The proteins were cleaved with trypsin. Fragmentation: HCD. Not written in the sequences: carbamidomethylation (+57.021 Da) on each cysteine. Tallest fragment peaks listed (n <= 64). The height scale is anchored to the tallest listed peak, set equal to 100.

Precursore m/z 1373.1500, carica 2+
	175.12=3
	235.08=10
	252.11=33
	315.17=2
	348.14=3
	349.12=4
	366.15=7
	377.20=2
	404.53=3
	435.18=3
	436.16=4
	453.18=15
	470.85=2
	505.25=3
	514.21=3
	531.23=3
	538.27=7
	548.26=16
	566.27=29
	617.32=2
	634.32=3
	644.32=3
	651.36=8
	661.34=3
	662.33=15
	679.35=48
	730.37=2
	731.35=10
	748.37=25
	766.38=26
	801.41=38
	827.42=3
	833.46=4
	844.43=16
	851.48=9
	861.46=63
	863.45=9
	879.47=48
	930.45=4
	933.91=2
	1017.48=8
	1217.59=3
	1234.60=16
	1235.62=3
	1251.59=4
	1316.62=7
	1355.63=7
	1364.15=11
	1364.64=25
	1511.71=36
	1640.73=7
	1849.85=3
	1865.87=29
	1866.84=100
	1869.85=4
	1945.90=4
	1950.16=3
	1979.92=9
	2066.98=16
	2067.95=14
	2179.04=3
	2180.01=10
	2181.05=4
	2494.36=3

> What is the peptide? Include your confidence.
NHNSLLSLPQ(+0.98)EPYSFSEPAQQAMR
Reliability: 99%

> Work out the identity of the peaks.
y1 175.12; b2-NH3 235.08; b2 252.11; int. NSL 315.17; b3-H2O 348.14; b3-NH3 349.12; b3 366.15; y3 377.20; b4-H2O 435.18; b4-NH3 436.16; b4 453.18; y4 505.25; a5 538.27; b5-H2O 548.26; b5 566.27; a6 651.36; b6-H2O 661.34; b6-NH3 662.33; b6 679.35; b7-H2O 748.37; b7 766.38; y7 801.41; a8 851.48; b8-H2O 861.46; b8 879.47; y8 930.45; y16++ 933.91; y9 1017.48; b11-NH3 1217.59; b11 1234.60; y11 1251.59; p-H2O++ 1364.15; p-NH3++ 1364.64; y13 1511.71; y14 1640.73; y16 1866.84; y17 1979.92; y19 2180.01